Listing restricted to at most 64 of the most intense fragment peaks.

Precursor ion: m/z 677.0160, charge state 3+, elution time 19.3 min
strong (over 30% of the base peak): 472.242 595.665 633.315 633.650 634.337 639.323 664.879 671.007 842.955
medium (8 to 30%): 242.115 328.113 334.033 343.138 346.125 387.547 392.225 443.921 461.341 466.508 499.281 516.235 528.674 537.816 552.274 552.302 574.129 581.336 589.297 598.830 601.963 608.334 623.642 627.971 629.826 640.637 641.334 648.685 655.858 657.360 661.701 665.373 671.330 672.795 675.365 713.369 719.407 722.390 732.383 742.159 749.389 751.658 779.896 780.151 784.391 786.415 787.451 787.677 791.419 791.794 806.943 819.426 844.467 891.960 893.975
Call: (ac)-SDTAVADTRRLNSKPQDL, high, 90%
Modified residues: acetylation on the N-terminus
Calculated mass: 2028.0236 Da
Precursor error: +1.3 ppm
Explained intensity: 14%
Cleavages seen: 5 of 17
Source protein: Sorting nexin-12 (Snx12, O70493)
Location: 2-19
Organism: Mus musculus
Neutral mass: 2028.026 Da
Order taken from the database: S1-T3, A6-K14, P15-Q16, D17-L18
Peak labels:
472.242,y4
806.943,y14++
346.125,b3
516.235,b5
891.960,b16++
784.391,y7-NH3
655.858,y11-NH3++
328.113,b3-H2O
671.007,p-H2O+++

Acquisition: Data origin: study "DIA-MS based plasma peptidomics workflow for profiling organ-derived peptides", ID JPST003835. Organism of origin: Mus musculus. Protease treatment was omitted before the peptides were measured. Instrument = timsTOF HT.